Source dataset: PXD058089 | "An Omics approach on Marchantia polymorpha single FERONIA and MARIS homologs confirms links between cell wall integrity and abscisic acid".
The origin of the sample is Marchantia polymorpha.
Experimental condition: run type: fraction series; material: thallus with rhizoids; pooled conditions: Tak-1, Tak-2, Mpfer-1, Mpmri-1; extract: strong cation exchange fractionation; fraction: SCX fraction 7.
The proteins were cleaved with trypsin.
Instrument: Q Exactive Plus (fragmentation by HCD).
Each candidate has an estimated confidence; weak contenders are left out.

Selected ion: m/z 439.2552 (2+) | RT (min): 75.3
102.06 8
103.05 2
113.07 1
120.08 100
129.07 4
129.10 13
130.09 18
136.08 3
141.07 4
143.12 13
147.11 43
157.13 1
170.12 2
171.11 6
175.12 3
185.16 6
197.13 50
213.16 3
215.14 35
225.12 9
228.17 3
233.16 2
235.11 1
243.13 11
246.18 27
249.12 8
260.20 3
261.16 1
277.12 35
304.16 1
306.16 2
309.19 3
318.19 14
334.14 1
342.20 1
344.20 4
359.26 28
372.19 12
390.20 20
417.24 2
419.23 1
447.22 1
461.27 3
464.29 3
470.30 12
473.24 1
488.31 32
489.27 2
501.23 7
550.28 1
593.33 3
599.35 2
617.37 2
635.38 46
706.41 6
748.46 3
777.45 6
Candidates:
- ELFELVK	99%
Modified residues: none | Theoretical neutral mass: 876.4957 Da | Precursor mass error: +0.2 ppm | Intensity explained: 79% | Bonds covered: 6 of 6 | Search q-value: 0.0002 | Residues whose order the peaks leave open: none
Ion assignments: y1 = 147.11, y2 = 246.18, y3 = 359.26, y4 = 488.31, y5 = 635.38, y5^2 = 318.19, y6 = 748.46, b2 = 243.13, b3 = 390.20, y1-18 = 129.10, y1-17 = 130.09, y2-18 = 228.17, y4-18 = 470.30, y5-18 = 617.37, y5-18^2 = 309.19, b2-18 = 225.12, b3-18 = 372.19, b4-18 = 501.23, a1 = 102.06, a2 = 215.14, internal-LV-28 = 185.16, internal-LV = 213.16, internal-LF-28 = 233.16, internal-FE-28 = 249.12, internal-LF = 261.16, internal-FE = 277.12, internal-ELV = 342.20, imm. F = 120.08
Likely interfering peptide: VALEGFLK (2+, m/z 438.76): b2 = 171.11, y2 = 260.20, y4 = 464.29, y5 = 593.33, y6 = 706.41, y7 = 777.45